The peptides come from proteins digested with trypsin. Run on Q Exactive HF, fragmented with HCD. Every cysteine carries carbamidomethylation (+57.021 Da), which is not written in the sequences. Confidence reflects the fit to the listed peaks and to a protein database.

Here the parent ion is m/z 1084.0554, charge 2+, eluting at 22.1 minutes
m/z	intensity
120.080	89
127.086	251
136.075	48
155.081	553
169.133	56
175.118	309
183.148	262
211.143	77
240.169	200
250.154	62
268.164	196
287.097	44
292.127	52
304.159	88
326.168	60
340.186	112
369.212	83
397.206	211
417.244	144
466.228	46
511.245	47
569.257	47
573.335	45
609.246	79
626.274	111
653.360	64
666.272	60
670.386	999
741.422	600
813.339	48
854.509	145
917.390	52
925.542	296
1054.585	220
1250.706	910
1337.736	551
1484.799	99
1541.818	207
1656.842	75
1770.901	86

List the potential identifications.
{"GPIENDGFSPVEAIAPGVIER": "99%"}

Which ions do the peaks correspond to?
y6 (670.386), y12 (1250.706), y7 (741.422), b2 (155.081), y13 (1337.736), y1 (175.118), y9 (925.542), internal-PI-CO (183.148), a2 (127.086), y10 (1054.585), b4 (397.206), y15 (1541.818), a3 (240.169), b3 (268.164), y8 (854.509), y3 (417.244), internal-PIE (340.186), b6 (626.274), y14 (1484.799), imm(F) (120.080), y2 (304.159), y17 (1770.901), a4 (369.212), b6-NH3 (609.246), internal-PI (211.143), y16 (1656.842), y6-NH3 (653.360), b3-H2O (250.154), b7-NH3 (666.272), internal-PVE (326.168), internal-GFS (292.127), b9 (917.390), b8-NH3 (813.339), internal-PIEND (569.257), b5 (511.245), y5 (573.335), internal-NDG (287.097)